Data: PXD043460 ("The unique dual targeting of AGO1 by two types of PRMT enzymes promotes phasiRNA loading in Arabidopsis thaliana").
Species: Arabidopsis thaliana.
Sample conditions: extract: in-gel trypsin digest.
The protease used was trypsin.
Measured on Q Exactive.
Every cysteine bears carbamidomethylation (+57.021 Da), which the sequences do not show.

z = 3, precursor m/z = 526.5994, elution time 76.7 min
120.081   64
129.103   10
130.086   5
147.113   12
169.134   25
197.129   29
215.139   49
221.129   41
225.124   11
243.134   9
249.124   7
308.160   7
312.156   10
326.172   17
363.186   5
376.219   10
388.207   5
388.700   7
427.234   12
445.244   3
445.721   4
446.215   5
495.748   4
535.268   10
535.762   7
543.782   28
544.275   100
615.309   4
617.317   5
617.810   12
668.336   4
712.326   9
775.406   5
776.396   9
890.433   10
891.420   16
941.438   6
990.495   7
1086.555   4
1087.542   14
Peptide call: ELTFPVDERN[+0.9840]TQK
P(correct): 0.90
Modifications: deamidation on N10
Observed mass: 1576.776 Da
Residues the ladder does not order: E1-L2, F4-P5, E8-R9, T11-Q12
Fragment assignments: 120.08 imm. F, 129.10 y1-H2O, 130.09 y1-NH3, 147.11 y1, 169.13 internal PV-CO, 197.13 internal PV, 215.14 a2, 221.13 internal TF-CO, 225.12 b2-H2O, 243.13 b2, 249.12 internal TF, 312.16 internal PVD, 326.17 b3-H2O, 376.22 y3, 388.70 y6 2+, 445.24 internal TFPV, 446.22 y7 2+, 495.75 y8 2+, 535.27 b9-H2O 2+, 535.76 b9-NH3 2+, 544.28 b9 2+, 617.81 y10 2+, 668.34 y11 2+, 712.33 internal PVDERN[+0.9840], 776.40 y6, 891.42 y7, 990.50 y8, 1087.54 b9